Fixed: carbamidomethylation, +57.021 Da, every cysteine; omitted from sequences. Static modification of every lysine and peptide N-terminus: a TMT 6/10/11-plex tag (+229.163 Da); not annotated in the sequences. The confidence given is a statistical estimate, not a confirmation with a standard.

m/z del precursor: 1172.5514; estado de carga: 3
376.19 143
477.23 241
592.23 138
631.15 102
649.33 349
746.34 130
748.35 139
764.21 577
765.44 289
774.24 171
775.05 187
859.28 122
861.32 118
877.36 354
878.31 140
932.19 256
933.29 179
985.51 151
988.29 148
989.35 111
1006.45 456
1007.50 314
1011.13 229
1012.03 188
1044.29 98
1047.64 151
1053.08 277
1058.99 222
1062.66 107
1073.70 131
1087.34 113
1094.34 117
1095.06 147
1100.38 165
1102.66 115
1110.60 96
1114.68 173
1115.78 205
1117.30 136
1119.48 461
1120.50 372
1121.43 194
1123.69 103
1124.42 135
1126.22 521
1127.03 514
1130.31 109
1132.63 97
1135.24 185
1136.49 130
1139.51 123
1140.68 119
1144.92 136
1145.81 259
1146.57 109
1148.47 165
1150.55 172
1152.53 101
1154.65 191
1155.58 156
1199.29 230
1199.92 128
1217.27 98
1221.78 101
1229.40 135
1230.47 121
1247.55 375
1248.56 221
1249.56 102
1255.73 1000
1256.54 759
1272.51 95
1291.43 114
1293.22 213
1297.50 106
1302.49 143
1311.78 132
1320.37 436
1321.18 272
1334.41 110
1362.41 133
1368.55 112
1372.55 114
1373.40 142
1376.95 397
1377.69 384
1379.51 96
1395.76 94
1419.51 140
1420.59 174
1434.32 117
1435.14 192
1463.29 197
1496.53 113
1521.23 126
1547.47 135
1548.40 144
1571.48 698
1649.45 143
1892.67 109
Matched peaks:
mz,ion
376.19,y1
477.23,y2
592.23,y3
649.33,y4
746.34,a5 or y5-H2O
748.35,y11^2
764.21,y5
774.24,b5 or b12^2
861.32,b6
877.36,y6
878.31,y6 M+1
1006.45,y7
1007.50,y7 M+1
1011.13,b16^2
1119.48,y8
1120.50,y8 M+1
1126.22,b18-H2O^2
1247.55,y9
1248.56,y9 M+1
1255.73,b20^2
1272.51,b10-NH3
1320.37,b21^2
1376.95,b22^2
1434.32,b23^2
Sequence: QGMDLSANQDEETDQETFQLEIDGDTK
Chance of being right: 99%
Modifications: only the fixed ones; Chemical formula: C140[13C]8H233N35[15N]2O59S; Calculated monoisotopic mass: 3514.6299 Da; Precursor mass error: +0.7 ppm; Intensity explained: 37%; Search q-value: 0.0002

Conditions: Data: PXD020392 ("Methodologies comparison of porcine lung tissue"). The origin of the sample is Sus scrofa domesticus. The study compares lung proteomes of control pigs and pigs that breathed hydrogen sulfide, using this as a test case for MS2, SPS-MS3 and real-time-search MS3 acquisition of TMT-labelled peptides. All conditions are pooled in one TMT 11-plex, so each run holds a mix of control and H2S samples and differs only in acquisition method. Experimental condition: material: lung tissue; tmt mix: control and hydrogen sulfide inhalation lung samples; fraction: fraction 4. Digested with trypsin. Fragmentation by CID; spectra measured on Orbitrap Fusion Lumos. Fragments were measured at unit resolution, so match them within 0.5 m/z.